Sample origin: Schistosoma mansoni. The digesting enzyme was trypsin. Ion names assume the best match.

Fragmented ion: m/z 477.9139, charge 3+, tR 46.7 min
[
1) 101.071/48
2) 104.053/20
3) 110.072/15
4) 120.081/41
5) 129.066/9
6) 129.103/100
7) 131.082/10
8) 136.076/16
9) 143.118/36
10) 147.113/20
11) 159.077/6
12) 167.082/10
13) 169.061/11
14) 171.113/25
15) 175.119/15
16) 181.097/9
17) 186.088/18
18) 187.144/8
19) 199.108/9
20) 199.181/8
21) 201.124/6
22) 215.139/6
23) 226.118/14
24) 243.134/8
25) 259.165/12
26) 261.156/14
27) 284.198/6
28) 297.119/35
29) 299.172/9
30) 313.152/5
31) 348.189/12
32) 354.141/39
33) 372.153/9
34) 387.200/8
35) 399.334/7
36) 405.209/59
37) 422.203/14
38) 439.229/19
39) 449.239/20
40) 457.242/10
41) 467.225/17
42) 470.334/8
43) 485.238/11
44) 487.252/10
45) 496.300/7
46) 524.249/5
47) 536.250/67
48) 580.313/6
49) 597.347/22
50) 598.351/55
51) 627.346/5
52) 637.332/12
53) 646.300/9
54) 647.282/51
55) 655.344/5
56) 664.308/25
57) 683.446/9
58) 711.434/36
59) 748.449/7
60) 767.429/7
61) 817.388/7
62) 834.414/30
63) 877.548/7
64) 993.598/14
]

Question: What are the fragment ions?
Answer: 101.071 is Q immonium, 104.053 is M immonium, 129.103 is y1-H2O, 131.082 is y2 2+, 143.118 is int GI-CO, 147.113 is y1, 159.077 is a2, 169.061 is b2-H2O, 171.113 is int GI, 186.088 is int GQ, 261.156 is y2, 284.198 is int GII, 297.119 is b3-H2O, 299.172 is int QGI, 348.189 is y3, 354.141 is b4-H2O, 372.153 is b4, 387.200 is y4-H2O, 405.209 is y4, 457.242 is a5, 467.225 is b5-H2O, 485.238 is b5, 536.250 is y5, 580.313 is b6-H2O, 627.346 is a7, 637.332 is b7-H2O, 646.300 is y6-H2O, 647.282 is y6-NH3, 655.344 is b7, 664.308 is y6, 817.388 is y8-NH3, 834.414 is y8

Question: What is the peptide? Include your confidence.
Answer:
1) EGQGIIGLQMGSNK (99%)

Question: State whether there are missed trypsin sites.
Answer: Zero.

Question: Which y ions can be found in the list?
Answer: y1, y2, y3, y4, y5, y6 and y8.

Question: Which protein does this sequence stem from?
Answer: Calponin (G4LUS0), residues 288 to 301 (other genes whose proteins hold it: 1).

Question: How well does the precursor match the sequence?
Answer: Computed m/z 477.9135, giving +0.8 ppm error.